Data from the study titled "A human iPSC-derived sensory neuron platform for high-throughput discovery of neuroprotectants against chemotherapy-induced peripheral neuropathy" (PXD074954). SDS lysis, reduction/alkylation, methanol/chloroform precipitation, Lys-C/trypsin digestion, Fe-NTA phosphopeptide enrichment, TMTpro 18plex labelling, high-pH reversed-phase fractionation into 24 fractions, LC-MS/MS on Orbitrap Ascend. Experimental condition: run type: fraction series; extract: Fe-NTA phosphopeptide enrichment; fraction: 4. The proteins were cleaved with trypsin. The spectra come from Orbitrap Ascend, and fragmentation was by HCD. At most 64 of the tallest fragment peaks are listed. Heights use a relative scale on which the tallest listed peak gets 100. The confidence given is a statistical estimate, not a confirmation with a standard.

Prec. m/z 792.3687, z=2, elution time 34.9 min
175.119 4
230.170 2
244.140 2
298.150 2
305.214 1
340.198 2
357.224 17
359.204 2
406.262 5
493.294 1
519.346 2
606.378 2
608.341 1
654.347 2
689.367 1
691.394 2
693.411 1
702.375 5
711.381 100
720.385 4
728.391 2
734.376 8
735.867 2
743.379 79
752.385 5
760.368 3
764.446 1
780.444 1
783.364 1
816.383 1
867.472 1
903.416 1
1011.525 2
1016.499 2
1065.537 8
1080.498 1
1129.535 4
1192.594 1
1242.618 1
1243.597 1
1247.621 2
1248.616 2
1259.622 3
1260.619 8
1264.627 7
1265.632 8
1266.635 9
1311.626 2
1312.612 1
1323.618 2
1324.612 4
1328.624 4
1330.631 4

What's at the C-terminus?
Arginine (R)

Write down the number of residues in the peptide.
A total of 11 residues.

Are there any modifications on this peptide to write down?
Yes. What should be reported: a TMTpro tag on the N-terminus, oxidation on M7 and phosphorylation on S10.

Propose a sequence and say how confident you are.
(+304.21)-TLSSSSM(+15.99)DLS(+79.97)R
Conf.: confident, 99%

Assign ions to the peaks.
y_1 175.12
y_2-H3PO4 244.14
tag ion 305.21
y_3-H3PO4 357.22
b_1 406.26
b_2 519.35
b_3 606.38
b_4 693.41
parent-H3PO4^2 743.38
parent-CH4SO^2 760.37
b_5 780.44
parent-H2O^2 783.36
b_6 867.47
b_8-CH4SO 1065.54
y_10-H3PO4 1080.50
b_8 1129.54
b_9 1242.62

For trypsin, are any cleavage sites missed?
Count: 0.

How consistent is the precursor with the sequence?
m/z calculated: 792.3690. Resulting error: -0.4 ppm.

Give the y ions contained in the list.
y1.